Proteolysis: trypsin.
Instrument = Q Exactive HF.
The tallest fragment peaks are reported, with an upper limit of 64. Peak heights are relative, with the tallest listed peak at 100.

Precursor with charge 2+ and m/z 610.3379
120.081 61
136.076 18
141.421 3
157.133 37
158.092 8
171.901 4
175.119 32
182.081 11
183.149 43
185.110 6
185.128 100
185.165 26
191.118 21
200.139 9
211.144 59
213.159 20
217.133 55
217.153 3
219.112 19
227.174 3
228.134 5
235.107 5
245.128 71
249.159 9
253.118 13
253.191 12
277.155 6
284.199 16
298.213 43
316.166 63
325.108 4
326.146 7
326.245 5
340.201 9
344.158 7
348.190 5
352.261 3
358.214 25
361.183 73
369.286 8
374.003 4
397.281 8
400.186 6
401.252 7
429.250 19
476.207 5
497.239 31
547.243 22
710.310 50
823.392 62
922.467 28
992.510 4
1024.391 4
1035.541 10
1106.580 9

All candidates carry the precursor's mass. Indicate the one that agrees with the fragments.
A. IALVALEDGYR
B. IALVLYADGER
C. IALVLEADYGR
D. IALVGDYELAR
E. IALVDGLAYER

Answer B: IALVLYADGER. Ion matches (b and y): 8 for A, 12 for B, 9 for C, 8 for D and 8 for E.

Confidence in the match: 99%
Annotated peaks:
y1	175.119
y3	361.183
y4	476.207
y5	547.243
y6	710.310
y7	823.392
y8	922.467
y9	1035.541
y10	1106.580
b2	185.128
b3	298.213
b4	397.281
y1-NH3	158.092
y3-NH3	344.158
a2	157.133
a4	369.286
internal LV-CO	185.165
internal LV	213.159
internal YA	235.107
internal LY-CO	249.159
internal LY	277.155
internal ALV	284.199
internal LVL	326.245
internal LYA	348.190
immonium Y	136.076